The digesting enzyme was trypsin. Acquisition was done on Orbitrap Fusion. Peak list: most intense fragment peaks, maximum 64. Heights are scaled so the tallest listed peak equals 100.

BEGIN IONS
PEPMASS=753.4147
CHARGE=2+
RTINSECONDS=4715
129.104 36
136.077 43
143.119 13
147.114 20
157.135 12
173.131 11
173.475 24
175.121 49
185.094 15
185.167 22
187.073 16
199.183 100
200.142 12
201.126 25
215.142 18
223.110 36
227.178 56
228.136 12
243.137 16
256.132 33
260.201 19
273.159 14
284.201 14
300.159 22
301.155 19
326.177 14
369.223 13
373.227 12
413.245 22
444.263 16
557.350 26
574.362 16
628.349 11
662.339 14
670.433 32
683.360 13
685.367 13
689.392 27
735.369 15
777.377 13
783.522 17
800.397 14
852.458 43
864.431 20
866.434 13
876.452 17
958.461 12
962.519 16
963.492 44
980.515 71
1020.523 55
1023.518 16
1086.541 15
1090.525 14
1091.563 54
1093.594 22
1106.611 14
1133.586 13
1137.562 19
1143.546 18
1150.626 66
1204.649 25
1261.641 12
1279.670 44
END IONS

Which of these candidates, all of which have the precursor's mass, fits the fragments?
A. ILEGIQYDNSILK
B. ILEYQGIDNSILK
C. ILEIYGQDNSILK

Answer: A

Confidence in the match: almost certain, 99%
Annotated peaks:
| m/z | ion |
|---|---|
| 199.183 | a2 |
| 980.515 | y8 |
| 1150.626 | y10 |
| 227.178 | b2 |
| 963.492 | y8-NH3 |
| 1279.670 | y11 |
| 852.458 | y7 |
| 136.077 | imm(Y) |
| 129.104 | y1-H2O |
| 689.392 | y6 |
| 1093.594 | y9 |
| 413.245 | b4 |
| 300.159 | int LEG |
| 147.114 | y1 |
| 260.201 | y2 |
| 574.362 | y5 |